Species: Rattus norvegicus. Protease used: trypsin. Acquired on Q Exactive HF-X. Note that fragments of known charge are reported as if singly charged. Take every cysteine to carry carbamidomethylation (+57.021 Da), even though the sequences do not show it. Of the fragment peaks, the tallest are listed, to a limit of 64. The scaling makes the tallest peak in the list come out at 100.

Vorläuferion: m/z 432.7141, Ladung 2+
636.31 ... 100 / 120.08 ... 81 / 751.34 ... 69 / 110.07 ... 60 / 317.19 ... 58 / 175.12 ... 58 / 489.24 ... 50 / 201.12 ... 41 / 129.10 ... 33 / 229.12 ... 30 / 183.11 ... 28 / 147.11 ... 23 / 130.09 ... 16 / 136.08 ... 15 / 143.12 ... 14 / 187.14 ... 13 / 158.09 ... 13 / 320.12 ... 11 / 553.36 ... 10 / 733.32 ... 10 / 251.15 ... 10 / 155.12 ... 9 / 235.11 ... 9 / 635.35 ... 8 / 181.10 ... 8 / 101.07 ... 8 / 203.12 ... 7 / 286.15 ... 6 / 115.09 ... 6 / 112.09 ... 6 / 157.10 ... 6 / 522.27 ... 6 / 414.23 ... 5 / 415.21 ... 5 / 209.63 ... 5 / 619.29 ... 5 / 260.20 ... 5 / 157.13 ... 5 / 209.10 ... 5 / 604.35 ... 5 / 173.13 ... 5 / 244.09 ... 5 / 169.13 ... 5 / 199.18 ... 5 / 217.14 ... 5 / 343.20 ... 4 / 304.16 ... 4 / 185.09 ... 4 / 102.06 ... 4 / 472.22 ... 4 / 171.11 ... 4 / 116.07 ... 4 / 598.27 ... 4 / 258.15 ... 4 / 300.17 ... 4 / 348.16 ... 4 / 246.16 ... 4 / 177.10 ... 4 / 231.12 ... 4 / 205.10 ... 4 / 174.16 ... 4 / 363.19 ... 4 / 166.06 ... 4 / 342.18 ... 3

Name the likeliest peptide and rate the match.
IDFGDAAR (prob. 0.99)

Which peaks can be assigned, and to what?
m/z 112.09: imm. R-NH3
m/z 120.08: imm. F
m/z 158.09: y1-NH3+
m/z 175.12: y1+
m/z 177.10: int(FG-CO)
m/z 201.12: a2+
m/z 205.10: int(FG)
m/z 229.12: b2+
m/z 244.09: int(GDA)
m/z 246.16: y2+
m/z 300.17: y3-NH3+
m/z 317.19: y3+
m/z 489.24: y5+
m/z 636.31: y6+
m/z 733.32: y7-H2O+
m/z 751.34: y7+